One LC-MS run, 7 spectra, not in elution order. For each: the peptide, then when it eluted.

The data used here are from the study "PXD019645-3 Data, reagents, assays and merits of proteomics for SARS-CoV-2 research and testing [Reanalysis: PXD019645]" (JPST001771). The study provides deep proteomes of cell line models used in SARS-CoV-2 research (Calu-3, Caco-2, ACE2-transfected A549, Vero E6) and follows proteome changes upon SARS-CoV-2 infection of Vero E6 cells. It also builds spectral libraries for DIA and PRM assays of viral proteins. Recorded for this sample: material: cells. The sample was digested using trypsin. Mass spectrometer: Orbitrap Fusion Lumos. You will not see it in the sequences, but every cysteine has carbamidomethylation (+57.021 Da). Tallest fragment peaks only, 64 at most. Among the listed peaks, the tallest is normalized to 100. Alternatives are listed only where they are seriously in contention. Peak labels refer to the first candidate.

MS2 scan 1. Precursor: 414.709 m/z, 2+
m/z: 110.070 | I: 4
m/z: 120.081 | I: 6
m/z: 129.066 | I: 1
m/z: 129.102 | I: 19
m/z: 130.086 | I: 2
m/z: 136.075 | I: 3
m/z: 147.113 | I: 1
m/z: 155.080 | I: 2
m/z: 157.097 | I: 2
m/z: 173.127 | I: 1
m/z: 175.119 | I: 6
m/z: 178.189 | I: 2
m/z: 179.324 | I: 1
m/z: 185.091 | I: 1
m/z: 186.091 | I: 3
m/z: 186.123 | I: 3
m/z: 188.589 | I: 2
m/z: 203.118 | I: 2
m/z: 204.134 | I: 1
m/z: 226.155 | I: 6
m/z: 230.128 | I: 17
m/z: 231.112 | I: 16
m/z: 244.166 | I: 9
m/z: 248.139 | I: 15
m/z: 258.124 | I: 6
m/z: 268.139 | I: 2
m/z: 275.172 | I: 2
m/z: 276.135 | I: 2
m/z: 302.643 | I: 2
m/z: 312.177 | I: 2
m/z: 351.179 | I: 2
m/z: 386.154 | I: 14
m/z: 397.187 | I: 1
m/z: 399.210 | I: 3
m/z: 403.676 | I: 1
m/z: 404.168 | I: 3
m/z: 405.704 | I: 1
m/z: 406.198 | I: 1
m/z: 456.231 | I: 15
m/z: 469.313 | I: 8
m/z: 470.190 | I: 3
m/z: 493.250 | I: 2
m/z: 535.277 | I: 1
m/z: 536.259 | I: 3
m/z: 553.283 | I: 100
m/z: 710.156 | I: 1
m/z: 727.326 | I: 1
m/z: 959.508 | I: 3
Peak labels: immonium H at 110.070; immonium F at 120.081; internal PG at 155.080; y1 at 175.119; a2 at 248.139; b2-H2O at 258.124; y5-H2O(2+) at 268.139; b2 at 276.135; y2 at 312.177; y3 at 399.210; precursor-H2O(2+) at 405.704; precursor-NH3(2+) at 406.198; y4 at 456.231; y5-H2O at 535.277; y5-NH3 at 536.259; y5 at 553.283
What it could be:
  QFPGSHR (prob. 99%)
Recorded at 2.7 min

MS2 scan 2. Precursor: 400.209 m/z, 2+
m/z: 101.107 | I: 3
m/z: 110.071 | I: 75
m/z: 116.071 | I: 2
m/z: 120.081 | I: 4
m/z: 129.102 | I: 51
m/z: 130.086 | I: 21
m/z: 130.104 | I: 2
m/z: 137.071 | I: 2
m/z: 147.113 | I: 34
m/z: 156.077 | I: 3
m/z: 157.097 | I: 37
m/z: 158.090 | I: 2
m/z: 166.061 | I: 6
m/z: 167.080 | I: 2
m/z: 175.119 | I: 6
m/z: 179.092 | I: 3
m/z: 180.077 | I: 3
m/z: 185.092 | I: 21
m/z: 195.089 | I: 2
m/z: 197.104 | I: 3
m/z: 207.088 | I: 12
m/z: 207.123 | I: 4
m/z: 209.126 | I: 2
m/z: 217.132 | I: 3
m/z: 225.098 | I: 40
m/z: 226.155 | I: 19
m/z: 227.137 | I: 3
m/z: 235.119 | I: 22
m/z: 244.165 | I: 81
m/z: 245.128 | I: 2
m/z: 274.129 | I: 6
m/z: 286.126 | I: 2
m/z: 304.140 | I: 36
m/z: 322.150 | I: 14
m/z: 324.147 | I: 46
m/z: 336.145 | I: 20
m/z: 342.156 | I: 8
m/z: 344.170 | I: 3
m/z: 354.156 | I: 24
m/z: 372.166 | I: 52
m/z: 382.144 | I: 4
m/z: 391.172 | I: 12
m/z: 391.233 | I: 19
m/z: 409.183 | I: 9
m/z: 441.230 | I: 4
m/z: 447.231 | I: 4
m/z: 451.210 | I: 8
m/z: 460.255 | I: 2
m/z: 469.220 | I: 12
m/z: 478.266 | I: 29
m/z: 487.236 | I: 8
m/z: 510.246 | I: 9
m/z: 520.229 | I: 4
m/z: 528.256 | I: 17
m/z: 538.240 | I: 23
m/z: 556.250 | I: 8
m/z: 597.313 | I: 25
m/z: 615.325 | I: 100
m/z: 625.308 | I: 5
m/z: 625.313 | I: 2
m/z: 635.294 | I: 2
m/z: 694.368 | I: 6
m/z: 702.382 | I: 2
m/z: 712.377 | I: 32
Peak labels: immonium K at 101.107; immonium H at 110.071; immonium F at 120.081; y1-H2O at 129.102; y1-NH3 at 130.086; y1-H2O iso1 at 130.104; y1 at 147.113; a2 at 157.097; b2-H2O at 167.080; b2 at 185.092; internal HS-CO at 197.104; internal HS-H2O at 207.088; internal PH-CO at 207.123; internal FP-CO at 217.132; internal HS at 225.098; y2-H2O at 226.155; y2-NH3 at 227.137; internal PH at 235.119; y2 at 244.165; internal FP at 245.128; b3-H2O at 304.140; b3 at 322.150; internal HSF-H2O at 354.156; internal HSF at 372.166; b4-H2O at 391.172; y3 at 391.233; b4 at 409.183; y4-H2O at 460.255; internal PHSF at 469.220; y4 at 478.266; a5 at 528.256; b5-H2O at 538.240; b5 at 556.250; y5-H2O at 597.313; y5 at 615.325; b6-H2O at 635.294; y6-H2O at 694.368; y6 at 712.377
What it could be:
  SPHSFPK (prob. 99%)
Recorded at 2.8 min

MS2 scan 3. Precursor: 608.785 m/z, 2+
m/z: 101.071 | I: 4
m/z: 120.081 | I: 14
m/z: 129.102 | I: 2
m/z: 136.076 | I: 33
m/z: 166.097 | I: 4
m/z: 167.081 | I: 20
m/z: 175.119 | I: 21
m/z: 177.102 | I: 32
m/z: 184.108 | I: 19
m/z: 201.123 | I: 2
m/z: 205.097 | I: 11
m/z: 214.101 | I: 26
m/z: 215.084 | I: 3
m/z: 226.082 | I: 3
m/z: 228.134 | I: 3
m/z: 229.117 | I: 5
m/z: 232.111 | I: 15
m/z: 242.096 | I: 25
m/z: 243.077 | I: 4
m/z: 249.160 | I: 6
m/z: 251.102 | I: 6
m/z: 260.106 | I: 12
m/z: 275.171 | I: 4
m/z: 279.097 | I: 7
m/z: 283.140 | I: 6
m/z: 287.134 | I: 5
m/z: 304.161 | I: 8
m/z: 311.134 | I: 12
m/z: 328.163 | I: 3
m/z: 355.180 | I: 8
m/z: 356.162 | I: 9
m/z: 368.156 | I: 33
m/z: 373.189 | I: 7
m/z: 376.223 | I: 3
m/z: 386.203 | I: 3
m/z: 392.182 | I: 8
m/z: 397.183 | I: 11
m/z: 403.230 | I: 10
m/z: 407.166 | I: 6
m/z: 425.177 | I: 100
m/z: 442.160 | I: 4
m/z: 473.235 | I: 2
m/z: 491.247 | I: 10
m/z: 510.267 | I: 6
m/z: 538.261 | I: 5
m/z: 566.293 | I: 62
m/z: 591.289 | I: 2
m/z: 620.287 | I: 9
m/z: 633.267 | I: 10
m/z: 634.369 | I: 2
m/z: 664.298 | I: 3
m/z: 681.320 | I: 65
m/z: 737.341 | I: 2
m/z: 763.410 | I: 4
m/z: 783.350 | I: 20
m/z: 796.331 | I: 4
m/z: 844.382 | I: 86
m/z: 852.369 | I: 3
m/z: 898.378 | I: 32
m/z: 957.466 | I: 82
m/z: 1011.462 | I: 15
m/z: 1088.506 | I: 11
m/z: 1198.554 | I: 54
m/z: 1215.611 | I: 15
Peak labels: a1 at 101.071; immonium Y at 136.076; y1 at 175.119; internal VE-CO at 201.123; internal VE at 229.117; a2 at 232.111; b2-H2O at 242.096; b2-NH3 at 243.077; internal YD-CO at 251.102; b2 at 260.106; internal YD at 279.097; y2-NH3 at 287.134; y2 at 304.161; b3-H2O at 355.180; b3-NH3 at 356.162; b3 at 373.189; y3-NH3 at 386.203; internal LYD at 392.182; y3 at 403.230; internal YDY at 442.160; y4 at 566.293; b5-H2O at 633.267; y5-NH3 at 664.298; y5 at 681.320; b6-H2O at 796.331; y6 at 844.382; y7 at 957.466; y8 at 1088.506
What it could be:
  QMLYDYVER (prob. 99%)
Recorded at 9.8 min

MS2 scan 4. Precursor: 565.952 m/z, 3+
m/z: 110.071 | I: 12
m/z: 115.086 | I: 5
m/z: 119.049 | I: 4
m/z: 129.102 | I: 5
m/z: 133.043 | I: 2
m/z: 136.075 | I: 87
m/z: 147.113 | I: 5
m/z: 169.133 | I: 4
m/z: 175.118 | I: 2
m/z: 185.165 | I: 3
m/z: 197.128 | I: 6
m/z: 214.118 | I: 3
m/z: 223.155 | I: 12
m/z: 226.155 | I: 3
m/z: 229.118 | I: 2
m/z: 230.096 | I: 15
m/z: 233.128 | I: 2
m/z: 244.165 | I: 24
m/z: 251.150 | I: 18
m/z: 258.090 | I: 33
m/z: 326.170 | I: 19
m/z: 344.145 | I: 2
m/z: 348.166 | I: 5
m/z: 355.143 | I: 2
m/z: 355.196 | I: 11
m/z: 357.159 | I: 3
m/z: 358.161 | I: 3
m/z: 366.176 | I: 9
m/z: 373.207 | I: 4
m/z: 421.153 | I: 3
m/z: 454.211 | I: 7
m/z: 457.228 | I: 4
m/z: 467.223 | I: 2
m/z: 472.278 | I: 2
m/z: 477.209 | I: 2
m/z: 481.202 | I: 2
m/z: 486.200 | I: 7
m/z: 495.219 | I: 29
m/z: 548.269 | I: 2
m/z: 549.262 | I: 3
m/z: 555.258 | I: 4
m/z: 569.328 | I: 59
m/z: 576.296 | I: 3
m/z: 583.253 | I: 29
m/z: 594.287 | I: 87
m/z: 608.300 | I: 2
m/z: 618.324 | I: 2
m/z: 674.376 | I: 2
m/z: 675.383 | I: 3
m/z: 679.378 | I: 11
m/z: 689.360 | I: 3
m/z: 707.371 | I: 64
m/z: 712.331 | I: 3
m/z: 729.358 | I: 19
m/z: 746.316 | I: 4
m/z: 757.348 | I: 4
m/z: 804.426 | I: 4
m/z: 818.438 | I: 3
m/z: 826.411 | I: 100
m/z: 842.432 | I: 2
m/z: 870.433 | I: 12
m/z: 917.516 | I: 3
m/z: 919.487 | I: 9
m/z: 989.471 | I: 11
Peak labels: immonium H at 110.071; y1-H2O at 129.102; immonium C(cam) at 133.043; immonium Y at 136.075; y1 at 147.113; internal PV-CO at 169.133; internal PV at 197.128; a2 at 223.155; y2-H2O at 226.155; internal ID at 229.118; internal PC-CO at 230.096; y2 at 244.165; b2 at 251.150; internal PC at 258.090; internal PVE at 326.170; internal DEV at 344.145; b3-H2O at 348.166; internal PCP at 355.143; y3-H2O at 355.196; internal CPV at 357.159; internal IDE at 358.161; b3 at 366.176; y3 at 373.207; internal YPC at 421.153; internal PCPV at 454.211; internal IDEV at 457.228; a4 at 467.223; y4 at 472.278; b4-H2O at 477.209; internal CPVE at 486.200; b4 at 495.219; b9-H2O(2+) at 555.258; y5 at 569.328; internal PCPVE at 583.253; b5 at 594.287; a6 at 679.378; b6-H2O at 689.360; b6 at 707.371; y6-NH3 at 712.331; y6 at 729.358; y7 at 826.411; b7 at 870.433; y8 at 989.471
What it could be:
  HIDEVIYPCPVEPK (prob. 99%)
Recorded at 9.1 min

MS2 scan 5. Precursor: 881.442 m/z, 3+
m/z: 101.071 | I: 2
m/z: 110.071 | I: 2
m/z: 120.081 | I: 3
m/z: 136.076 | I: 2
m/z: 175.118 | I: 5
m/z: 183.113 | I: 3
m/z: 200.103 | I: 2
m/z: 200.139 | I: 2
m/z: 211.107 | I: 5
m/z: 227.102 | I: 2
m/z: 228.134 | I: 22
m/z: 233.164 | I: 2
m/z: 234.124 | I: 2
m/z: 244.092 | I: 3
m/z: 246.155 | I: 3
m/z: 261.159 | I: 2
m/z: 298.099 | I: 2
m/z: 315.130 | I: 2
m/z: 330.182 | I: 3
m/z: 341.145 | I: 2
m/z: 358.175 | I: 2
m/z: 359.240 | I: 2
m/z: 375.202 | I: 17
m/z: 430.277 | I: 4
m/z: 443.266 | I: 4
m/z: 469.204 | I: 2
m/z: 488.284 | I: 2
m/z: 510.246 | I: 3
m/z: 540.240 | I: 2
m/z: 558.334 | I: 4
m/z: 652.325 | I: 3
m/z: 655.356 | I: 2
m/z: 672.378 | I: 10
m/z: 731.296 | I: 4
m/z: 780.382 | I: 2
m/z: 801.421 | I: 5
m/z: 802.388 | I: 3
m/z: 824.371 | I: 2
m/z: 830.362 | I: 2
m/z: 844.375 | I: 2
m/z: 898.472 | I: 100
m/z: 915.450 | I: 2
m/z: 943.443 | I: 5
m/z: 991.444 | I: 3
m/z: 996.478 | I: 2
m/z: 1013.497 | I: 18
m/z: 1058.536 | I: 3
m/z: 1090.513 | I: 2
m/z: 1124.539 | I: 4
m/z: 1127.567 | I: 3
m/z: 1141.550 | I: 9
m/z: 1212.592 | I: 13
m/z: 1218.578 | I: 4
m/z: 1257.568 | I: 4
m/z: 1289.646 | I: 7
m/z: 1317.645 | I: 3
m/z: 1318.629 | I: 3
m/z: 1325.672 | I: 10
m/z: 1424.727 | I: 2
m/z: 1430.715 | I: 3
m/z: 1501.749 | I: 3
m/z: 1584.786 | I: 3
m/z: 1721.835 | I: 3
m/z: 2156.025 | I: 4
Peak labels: immonium Q at 101.071; immonium H at 110.071; immonium F at 120.081; immonium Y at 136.076; y1 at 175.118; internal QA at 200.103; a2 at 200.139; b2-NH3 at 211.107; internal PE at 227.102; b2 at 228.134; internal FL-CO at 233.164; internal QD at 244.092; y2 at 246.155; internal FL at 261.159; internal HC at 298.099; internal AQD at 315.130; internal QDP at 341.145; b3-NH3 at 358.175; y3 at 359.240; b3 at 375.202; y4 at 430.277; internal PENQ at 469.204; b4 at 488.284; internal HCVL at 510.246; internal PENQA at 540.240; y5 at 558.334; y6-NH3 at 655.356; y6 at 672.378; y7 at 801.421; y8 at 898.472; y18(2+) at 996.478; y9 at 1013.497; b9 at 1058.536; y10-NH3 at 1124.539; y10 at 1141.550; y11 at 1212.592; b10 at 1218.578; a11 at 1289.646; b11 at 1317.645; y12 at 1325.672; y13 at 1424.727; b12 at 1430.715; b13 at 1501.749; y14 at 1584.786; y15 at 1721.835
What it could be:
  LNFLYQAAHCVLAQDPENQALAR (prob. 99%)
Recorded at 13.8 min

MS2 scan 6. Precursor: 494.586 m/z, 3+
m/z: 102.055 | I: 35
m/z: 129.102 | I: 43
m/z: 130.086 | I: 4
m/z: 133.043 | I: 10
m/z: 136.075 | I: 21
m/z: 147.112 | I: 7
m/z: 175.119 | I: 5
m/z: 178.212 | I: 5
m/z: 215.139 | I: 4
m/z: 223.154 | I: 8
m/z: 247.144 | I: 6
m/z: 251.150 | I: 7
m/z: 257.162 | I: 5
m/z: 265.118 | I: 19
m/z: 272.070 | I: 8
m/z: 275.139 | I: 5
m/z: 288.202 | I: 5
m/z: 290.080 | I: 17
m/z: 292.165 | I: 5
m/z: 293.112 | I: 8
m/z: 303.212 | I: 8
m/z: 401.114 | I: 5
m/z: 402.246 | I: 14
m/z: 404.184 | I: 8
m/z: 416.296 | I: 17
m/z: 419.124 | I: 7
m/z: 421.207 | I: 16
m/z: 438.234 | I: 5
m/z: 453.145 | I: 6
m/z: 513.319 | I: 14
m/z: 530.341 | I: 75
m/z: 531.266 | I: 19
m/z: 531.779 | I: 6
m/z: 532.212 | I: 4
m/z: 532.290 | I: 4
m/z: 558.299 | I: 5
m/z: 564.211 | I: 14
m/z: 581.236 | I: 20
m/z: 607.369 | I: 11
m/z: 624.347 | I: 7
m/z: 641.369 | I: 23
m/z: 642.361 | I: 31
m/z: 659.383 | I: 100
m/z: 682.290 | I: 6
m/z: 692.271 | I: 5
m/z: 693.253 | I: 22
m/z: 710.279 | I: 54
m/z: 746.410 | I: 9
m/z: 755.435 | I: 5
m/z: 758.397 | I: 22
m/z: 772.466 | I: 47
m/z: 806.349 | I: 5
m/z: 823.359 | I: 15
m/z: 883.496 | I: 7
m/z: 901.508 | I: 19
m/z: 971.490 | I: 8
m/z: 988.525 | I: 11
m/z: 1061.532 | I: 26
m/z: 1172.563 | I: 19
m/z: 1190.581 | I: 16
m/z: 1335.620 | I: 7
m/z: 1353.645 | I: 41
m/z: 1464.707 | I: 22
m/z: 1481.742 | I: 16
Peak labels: immonium E at 102.055; y1-H2O at 129.102; y1-NH3 at 130.086; immonium C(cam) at 133.043; immonium Y at 136.075; y1 at 147.112; y4-NH3(2+) at 257.162; internal YE-CO at 265.118; internal EC-H2O at 272.070; b2-NH3 at 275.139; internal EC at 290.080; b2 at 292.165; internal YE at 293.112; y2 at 303.212; internal ECE-H2O at 401.114; b3-NH3 at 404.184; y3 at 416.296; internal ECE at 419.124; b3 at 421.207; internal YEC at 453.145; y4-NH3 at 513.319; y4 at 530.341; y8(2+) at 531.266; b4-NH3 at 564.211; b4 at 581.236; y5-H2O at 641.369; y5-NH3 at 642.361; y5 at 659.383; a5 at 682.290; b5-H2O at 692.271; b5-NH3 at 693.253; b5 at 710.279; y6-NH3 at 755.435; y6 at 772.466; b6 at 823.359; y7-H2O at 883.496; y7 at 901.508; y8 at 1061.532; y9-H2O at 1172.563; y9 at 1190.581; b10 at 1335.620; y10 at 1353.645; precursor at 1481.742
What it could be:
  KYECELENLRK (prob. 99%)
Recorded at 5.3 min

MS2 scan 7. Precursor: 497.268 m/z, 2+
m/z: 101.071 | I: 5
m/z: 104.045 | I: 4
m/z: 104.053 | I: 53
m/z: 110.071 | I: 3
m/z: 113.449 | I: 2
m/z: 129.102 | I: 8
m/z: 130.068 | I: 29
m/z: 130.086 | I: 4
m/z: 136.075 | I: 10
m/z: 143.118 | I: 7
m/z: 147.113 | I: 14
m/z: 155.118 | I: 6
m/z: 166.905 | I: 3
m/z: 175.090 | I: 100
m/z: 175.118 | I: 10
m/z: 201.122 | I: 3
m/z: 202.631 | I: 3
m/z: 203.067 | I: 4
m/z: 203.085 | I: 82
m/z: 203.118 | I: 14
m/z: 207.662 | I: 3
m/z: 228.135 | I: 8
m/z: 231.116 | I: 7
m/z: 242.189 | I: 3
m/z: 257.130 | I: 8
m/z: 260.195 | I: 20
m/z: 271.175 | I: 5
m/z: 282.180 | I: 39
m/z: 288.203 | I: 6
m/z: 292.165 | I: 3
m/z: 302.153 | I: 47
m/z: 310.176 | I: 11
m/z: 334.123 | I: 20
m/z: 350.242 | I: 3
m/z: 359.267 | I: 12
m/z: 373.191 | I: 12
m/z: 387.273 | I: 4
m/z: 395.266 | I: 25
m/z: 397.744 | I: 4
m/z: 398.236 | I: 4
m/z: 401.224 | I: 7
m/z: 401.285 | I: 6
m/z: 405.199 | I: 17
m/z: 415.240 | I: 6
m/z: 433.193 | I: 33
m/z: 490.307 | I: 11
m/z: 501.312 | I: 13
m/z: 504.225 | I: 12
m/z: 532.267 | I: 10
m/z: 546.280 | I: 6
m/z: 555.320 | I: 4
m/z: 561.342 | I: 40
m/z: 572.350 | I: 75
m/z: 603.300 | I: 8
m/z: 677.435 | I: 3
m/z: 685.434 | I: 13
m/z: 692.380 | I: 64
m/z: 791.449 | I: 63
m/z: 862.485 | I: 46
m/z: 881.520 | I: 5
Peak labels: immonium M at 104.053; y1-H2O at 129.102; y1-NH3 at 130.086; y1 at 147.113; a2 at 175.090; b2 at 203.085; internal VM at 231.116; y2 at 260.195; b3 at 302.153; internal MAM at 334.123; y3 at 359.267; internal AVMA at 373.191; a4 at 405.199; internal AMVI at 415.240; b4 at 433.193; y4 at 490.307; b5 at 504.225; y5 at 561.342; y6 at 692.380; y7 at 791.449; y8 at 862.485
What it could be:
  MAVMAMVIK (prob. 99%)
Recorded at 11.5 min